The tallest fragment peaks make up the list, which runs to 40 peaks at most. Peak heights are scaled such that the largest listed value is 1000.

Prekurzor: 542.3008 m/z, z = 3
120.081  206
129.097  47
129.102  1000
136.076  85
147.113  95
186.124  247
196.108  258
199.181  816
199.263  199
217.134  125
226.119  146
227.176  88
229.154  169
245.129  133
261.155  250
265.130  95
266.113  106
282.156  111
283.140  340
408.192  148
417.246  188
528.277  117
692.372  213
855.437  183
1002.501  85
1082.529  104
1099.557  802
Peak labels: immonium F 120.081 | y1-H2O 129.102 | immonium Y 136.076 | y1 147.113 | internal GK 186.124 | a2 199.181 | internal PF-CO 217.134 | b2 227.176 | internal PF 245.129 | y2 261.155 | internal PFY 408.192 | y4 417.246 | y5-NH3 528.277 | y6 692.372 | y7 855.437 | y8 1002.501 | y9-NH3 1082.529 | y9 1099.557
Call: LINGKPFYFQGVNK
Probability: 99%
Also possible: -
PTMs: none
Formula: C78H117N19O19
Calculated mass: 1623.8773 Da
Mass error: +2.0 ppm
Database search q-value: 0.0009
Species: Rattus norvegicus
Neutral mass: 1623.881 Da
Termini: one end was not made by the enzyme

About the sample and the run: In terms of species, the sample is from Rattus norvegicus. Conditions of this sample: method: nanoLC-MS/MS, data-dependent acquisition, label-free. Digestion protease: trypsin.